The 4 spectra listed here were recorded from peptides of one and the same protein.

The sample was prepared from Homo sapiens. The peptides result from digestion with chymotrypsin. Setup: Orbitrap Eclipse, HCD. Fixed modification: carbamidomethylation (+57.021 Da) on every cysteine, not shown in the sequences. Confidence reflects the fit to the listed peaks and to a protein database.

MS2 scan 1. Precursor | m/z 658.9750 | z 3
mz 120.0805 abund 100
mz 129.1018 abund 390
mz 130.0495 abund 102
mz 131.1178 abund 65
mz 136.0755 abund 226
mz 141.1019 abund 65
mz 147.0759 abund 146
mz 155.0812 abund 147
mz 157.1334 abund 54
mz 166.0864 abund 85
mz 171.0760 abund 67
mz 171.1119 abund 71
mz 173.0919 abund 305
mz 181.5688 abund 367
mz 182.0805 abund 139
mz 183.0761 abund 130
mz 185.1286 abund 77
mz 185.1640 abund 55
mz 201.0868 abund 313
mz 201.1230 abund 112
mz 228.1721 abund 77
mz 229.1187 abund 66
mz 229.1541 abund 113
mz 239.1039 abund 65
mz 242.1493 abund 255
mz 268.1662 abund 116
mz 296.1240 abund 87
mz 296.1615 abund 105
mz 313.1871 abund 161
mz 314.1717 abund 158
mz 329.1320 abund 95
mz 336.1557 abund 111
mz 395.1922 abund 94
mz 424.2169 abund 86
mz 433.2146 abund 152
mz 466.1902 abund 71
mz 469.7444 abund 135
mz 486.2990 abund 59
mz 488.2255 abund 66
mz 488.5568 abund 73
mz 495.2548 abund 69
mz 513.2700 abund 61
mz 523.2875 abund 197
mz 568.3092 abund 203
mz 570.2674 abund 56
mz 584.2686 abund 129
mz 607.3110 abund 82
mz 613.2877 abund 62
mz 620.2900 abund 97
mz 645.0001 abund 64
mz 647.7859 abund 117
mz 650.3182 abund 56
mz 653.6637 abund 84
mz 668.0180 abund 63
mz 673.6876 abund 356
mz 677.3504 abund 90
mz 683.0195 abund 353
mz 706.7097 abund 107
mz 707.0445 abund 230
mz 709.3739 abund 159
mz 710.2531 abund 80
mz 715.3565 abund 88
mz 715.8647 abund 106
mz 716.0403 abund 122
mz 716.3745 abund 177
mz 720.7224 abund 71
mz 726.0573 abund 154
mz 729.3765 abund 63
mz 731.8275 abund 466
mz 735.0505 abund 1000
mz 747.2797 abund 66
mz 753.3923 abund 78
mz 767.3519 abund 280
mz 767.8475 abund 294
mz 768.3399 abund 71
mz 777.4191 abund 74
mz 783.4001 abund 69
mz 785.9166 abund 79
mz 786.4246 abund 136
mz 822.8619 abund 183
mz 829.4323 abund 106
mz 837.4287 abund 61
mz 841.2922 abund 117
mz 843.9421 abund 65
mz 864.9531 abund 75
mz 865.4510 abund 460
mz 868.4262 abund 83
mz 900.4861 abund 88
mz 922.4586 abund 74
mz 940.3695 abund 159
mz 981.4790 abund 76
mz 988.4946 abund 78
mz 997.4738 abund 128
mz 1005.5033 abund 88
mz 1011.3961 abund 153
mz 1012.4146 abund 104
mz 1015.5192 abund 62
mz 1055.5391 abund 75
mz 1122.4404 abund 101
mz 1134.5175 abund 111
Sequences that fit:
  EALQAPACHEN[Deamidated]MVKVGGY - 98%
Fragment assignments: 182.0805: y(1), 239.1039: y(2), 296.1240: y(3), 395.1922: y(4), 523.2875: y(5), 753.3923: y(7), 868.4262: y(8), 997.4738: y(9), 1134.5175: y(10), 647.7859: y(11)^2, 731.8275: y(13)^2, 767.3519: y(14)^2, 201.0868: b(2), 314.1717: b(3), 513.2700: b(5), 822.8619: y(15)-17^2, 183.0761: b(2)-18, 296.1615: b(3)-18, 424.2169: b(4)-18, 495.2548: b(5)-18, 173.0919: a(2), 313.1871: int. ALQ, 466.1902: int. PACH, 710.2531: int. PACHEN[Deamidated], 136.0755: imm(Y), 767.8475: y(14)^2+i

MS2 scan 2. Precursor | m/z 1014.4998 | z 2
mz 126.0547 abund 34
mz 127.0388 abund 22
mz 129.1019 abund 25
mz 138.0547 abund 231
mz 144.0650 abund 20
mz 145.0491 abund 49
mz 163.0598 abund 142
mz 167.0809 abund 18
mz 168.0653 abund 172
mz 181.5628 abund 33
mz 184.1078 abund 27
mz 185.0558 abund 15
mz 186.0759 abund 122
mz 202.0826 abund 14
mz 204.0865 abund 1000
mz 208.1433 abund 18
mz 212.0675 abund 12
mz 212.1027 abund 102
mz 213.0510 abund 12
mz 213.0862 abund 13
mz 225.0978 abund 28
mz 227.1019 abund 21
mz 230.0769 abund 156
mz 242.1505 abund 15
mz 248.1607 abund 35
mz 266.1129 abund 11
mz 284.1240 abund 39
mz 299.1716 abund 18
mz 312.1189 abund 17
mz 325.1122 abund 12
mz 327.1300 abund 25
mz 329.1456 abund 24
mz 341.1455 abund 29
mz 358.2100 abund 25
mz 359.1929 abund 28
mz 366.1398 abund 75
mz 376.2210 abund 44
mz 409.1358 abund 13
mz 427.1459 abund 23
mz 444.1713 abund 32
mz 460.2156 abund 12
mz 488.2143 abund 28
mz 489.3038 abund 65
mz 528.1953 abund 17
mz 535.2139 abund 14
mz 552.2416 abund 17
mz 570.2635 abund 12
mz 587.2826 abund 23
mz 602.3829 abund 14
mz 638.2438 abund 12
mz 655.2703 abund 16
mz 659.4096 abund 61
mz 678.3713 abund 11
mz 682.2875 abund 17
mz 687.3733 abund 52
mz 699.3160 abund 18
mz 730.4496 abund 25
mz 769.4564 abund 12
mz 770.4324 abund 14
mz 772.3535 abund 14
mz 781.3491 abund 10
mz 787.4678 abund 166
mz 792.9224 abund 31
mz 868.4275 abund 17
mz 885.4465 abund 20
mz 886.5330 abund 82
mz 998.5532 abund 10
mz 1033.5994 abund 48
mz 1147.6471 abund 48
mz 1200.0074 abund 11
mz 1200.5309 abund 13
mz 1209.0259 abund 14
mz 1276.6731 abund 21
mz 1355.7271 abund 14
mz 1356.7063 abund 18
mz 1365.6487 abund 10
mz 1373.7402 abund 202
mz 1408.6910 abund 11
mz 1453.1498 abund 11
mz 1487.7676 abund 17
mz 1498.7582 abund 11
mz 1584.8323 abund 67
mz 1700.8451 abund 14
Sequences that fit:
  DNVDPNPENFVGAGIIQTK - 90%
Fragment assignments: 248.1607: y(2), 376.2210: y(3), 489.3038: y(4), 602.3829: y(5), 659.4096: y(6), 730.4496: y(7), 787.4678: y(8), 886.5330: y(9), 1033.5994: y(10), 1147.6471: y(11), 1276.6731: y(12), 1373.7402: y(13), 687.3733: y(13)^2, 1487.7676: y(14), 1584.8323: y(15), 792.9224: y(15)^2, 230.0769: b(2), 329.1456: b(3), 444.1713: b(4), 655.2703: b(6), 129.1019: y(1)-18, 358.2100: y(3)-18, 359.1929: y(3)-17, 769.4564: y(8)-18, 770.4324: y(8)-17, 1355.7271: y(13)-18, 1356.7063: y(13)-17, 678.3713: y(13)-18^2, 212.0675: b(2)-18, 213.0510: b(2)-17, 312.1189: b(3)-17, 427.1459: b(4)-17, 638.2438: b(6)-17, 202.0826: a(2), 242.1505: int. AGI, 299.1716: int. GAGI, 327.1300: int. DPN, 341.1455: int. NPE, 488.2143: int. PENF, 552.2416: int. PNPEN, 587.2826: int. PENFV

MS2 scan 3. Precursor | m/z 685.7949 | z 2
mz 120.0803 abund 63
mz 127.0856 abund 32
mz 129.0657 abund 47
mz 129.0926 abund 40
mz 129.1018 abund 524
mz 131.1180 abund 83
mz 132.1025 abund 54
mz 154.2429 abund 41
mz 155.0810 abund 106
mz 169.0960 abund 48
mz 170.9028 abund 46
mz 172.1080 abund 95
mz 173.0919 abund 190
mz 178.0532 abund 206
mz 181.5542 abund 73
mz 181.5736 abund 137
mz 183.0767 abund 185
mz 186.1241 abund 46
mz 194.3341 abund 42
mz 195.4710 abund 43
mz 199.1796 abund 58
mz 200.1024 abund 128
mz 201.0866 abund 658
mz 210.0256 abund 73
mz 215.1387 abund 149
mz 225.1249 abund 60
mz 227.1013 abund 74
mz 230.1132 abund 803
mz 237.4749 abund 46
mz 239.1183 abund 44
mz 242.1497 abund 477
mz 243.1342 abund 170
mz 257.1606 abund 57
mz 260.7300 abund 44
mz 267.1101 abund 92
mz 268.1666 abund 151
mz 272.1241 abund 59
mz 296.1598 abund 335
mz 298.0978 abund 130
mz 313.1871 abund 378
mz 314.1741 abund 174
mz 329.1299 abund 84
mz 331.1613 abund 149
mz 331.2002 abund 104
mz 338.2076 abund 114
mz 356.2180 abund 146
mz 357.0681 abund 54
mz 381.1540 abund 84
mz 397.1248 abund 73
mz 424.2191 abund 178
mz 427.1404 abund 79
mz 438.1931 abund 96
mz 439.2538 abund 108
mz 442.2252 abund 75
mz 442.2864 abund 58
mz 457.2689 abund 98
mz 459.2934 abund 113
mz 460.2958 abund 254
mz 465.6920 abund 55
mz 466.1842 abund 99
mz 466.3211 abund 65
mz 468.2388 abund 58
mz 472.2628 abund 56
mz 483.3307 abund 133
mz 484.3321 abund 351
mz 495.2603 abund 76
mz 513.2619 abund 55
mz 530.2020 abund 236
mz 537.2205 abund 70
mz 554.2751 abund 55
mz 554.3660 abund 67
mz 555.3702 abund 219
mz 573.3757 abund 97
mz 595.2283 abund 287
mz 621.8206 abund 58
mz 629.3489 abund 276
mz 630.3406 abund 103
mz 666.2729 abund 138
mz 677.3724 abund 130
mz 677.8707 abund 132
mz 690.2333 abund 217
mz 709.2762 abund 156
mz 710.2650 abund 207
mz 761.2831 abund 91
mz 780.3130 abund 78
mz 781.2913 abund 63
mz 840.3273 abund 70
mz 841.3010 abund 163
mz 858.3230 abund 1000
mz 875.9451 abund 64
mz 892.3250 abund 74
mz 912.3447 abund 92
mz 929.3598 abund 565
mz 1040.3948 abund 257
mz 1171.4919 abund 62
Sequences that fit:
  EALQAPACHENM - 99%
Fragment assignments: 530.2020: y(4), 690.2333: y(5), 858.3230: y(7), 929.3598: y(8), 201.0866: b(2), 314.1741: b(3), 442.2252: b(4), 513.2619: b(5), 841.3010: y(7)-17, 1040.3948: y(9)-17, 183.0767: b(2)-18, 296.1598: b(3)-18, 424.2191: b(4)-18, 495.2603: b(5)-18, 173.0919: a(2), 313.1871: int. ALQ, 329.1299: int. PAC, 381.1540: int. HEN, 427.1404: int. CHE, 466.1842: int. PACH, 595.2283: int. PACHE, 709.2762: int. PACHEN

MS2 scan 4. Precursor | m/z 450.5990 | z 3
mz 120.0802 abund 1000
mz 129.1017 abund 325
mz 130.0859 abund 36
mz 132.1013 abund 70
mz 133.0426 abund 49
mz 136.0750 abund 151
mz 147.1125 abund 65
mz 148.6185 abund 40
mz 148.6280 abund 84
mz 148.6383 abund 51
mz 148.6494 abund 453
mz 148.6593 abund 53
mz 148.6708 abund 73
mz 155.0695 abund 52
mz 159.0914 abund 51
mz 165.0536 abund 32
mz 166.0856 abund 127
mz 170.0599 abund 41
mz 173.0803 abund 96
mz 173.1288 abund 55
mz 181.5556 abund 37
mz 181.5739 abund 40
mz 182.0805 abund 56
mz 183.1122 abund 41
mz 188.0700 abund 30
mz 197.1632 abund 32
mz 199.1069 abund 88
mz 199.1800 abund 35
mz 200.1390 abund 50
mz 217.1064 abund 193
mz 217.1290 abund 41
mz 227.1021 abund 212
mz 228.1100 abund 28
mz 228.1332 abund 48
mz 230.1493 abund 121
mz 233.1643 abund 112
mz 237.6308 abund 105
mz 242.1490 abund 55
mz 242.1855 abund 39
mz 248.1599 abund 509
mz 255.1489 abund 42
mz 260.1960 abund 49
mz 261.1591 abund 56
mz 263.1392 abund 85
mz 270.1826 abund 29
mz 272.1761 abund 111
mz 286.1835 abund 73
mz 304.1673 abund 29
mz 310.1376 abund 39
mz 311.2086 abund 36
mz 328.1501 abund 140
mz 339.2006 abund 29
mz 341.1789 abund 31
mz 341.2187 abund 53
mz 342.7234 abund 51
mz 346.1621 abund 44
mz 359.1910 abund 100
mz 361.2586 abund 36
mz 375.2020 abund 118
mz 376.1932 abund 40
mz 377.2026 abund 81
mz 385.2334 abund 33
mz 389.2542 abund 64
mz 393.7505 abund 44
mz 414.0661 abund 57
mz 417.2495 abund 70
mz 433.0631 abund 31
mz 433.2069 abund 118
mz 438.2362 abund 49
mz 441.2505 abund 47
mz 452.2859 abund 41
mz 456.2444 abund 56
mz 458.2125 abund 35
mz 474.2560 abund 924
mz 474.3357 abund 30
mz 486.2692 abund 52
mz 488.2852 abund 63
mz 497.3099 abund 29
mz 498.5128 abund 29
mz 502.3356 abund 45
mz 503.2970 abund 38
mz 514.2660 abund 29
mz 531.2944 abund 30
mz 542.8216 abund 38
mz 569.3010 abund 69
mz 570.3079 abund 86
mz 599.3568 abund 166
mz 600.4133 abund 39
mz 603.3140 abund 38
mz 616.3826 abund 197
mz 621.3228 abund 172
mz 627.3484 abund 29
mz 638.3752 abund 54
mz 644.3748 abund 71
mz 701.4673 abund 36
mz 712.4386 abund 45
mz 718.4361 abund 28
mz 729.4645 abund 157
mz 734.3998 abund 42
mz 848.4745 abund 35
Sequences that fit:
  IKFINLFPETK - 99%
Fragment assignments: 147.1125: y(1), 248.1599: y(2), 377.2026: y(3), 474.2560: y(4), 237.6308: y(4)^2, 621.3228: y(5), 734.3998: y(6), 242.1855: b(2), 389.2542: b(3), 502.3356: b(4), 616.3826: b(5), 729.4645: b(6), 129.1017: y(1)-18, 130.0859: y(1)-17, 230.1493: y(2)-18, 359.1910: y(3)-18, 456.2444: y(4)-18, 603.3140: y(5)-18, 599.3568: b(5)-17, 712.4386: b(6)-17, 361.2586: a(3), 701.4673: a(6), 199.1069: int. PE-28, 200.1390: int. IN-28, 227.1021: int. PE, 228.1332: int. IN, 233.1643: int. FI-28, 261.1591: int. FI, 310.1376: int. PET-18, 328.1501: int. PET, 341.2187: int. INL, 375.2020: int. FIN, 488.2852: int. FINL, 503.2970: int. KFIN, 120.0802: imm(F)

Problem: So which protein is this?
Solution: AP-2 complex subunit alpha-1 (AP2A1, O95782).

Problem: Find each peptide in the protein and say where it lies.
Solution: EALQAPACHENM (485-496), EALQAPACHENMVKVGGY (485-502), IKFINLFPETK (546-556), DNVDPNPENFVGAGIIQTK (917-935).

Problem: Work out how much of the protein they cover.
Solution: The protein has 977 residues and they cover 48 of them (5%).